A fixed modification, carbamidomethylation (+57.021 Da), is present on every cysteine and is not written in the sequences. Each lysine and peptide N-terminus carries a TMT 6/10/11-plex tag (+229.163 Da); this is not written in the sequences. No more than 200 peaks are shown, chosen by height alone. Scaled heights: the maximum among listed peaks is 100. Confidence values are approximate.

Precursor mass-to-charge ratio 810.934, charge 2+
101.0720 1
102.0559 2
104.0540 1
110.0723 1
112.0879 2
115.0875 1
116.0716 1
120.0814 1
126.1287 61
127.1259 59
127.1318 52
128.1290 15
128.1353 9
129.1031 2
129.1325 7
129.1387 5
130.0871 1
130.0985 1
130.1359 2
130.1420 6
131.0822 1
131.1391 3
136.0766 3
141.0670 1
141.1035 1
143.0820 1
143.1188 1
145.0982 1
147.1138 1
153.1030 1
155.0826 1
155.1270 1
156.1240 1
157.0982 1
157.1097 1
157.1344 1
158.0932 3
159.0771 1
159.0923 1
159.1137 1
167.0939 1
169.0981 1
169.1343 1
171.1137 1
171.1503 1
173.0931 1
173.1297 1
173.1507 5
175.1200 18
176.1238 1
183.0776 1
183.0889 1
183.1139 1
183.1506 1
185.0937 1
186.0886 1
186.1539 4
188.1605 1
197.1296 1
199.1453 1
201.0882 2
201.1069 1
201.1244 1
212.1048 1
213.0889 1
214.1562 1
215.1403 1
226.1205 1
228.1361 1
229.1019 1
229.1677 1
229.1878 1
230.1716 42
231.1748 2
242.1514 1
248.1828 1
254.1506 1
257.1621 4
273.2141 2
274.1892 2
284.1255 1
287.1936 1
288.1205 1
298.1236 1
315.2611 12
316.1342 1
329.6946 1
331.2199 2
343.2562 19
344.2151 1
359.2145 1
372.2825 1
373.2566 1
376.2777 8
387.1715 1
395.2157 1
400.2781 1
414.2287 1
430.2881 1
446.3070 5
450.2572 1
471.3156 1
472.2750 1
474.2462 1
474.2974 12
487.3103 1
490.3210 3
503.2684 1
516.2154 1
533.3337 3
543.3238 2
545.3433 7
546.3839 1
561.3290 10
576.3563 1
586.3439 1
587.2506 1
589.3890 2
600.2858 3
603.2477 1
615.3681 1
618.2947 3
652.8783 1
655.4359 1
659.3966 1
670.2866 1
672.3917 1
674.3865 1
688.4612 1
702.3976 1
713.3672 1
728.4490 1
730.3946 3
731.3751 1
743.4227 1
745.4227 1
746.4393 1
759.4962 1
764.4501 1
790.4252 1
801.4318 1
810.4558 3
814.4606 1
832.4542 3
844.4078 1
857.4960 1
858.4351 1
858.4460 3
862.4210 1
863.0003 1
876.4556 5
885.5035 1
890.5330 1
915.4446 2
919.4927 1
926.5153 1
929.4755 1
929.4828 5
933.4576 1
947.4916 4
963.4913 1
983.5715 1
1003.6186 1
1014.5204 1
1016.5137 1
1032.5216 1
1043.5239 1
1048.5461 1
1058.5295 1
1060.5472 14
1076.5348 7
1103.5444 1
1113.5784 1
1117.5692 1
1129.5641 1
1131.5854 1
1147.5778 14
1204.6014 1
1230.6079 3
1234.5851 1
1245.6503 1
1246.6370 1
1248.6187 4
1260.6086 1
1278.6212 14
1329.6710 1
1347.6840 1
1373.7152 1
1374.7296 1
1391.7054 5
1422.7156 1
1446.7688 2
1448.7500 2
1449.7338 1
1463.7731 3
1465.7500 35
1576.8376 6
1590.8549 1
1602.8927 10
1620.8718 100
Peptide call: LMSPMSAEATVVR
Match confidence: very high
PTMs: only the fixed ones | Theoretical neutral mass: 1619.8578 Da | Matched intensity: 74% | Bond coverage: 12 of 12 | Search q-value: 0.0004 | Protein: Lon protease (lon, Q0KBK2) | Location: 283-295 | Neutral mass: 1619.853 Da | Order taken from the database: none
Peaks accounted for: 102.06 [immonium E], 104.05 [immonium M], 112.09 [immonium R-NH3], 126.13 [tag reporter], 127.13 [tag reporter], 127.13 [tag reporter], 128.13 [tag reporter], 128.14 [tag reporter], 129.13 [tag reporter], 129.14 [tag reporter], 130.14 [tag reporter], 130.14 [tag reporter], 131.14 [tag reporter], 157.11 [y1-H2O], 158.09 [y1-NH3], 175.12 [y1], 176.12 [y1 13C], 230.17 [tag ion], 231.17 [tag ion 13C], 257.16 [y2-NH3], 274.19 [y2], 288.12 [int SAE], 298.12 [int MSP-H2O], 315.26 [a1], 316.13 [int MSP], 343.26 [b1], 373.26 [y3], 387.17 [int PMSA], 446.31 [a2], 474.30 [b2], 516.22 [int PMSAE], 533.33 [a3], 543.32 [b3-H2O], 545.34 [y5], 561.33 [b3], 587.25 [int PMSAEA], 674.39 [y6], 745.42 [y7], 832.45 [y8], 858.45 [b6-H2O], 876.46 [b6], 919.49 [a7], 929.48 [b7-H2O], 947.49 [b7], 963.49 [y9], 1043.52 [y10-NH3], 1048.55 [a8], 1058.53 [b8-H2O], 1060.55 [y10], 1076.53 [b8], 1129.56 [b9-H2O], 1147.58 [b9], 1230.61 [b10-H2O], 1248.62 [b10], 1260.61 [y12-H2O], 1278.62 [y12], 1329.67 [b11-H2O], 1347.68 [b11], 1446.77 [b12], 1620.87 [precursor]

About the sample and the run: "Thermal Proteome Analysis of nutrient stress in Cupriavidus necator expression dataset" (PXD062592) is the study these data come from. The sample was prepared from Cupriavidus necator H16. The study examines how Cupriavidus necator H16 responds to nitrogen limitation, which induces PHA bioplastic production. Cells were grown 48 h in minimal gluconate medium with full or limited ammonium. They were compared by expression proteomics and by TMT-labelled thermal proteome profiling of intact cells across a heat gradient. Sample details: strain: H16; material: cells. Protease used: trypsin. Instrument | Q Exactive. Charge deconvolution was applied to those fragments whose charge was readable.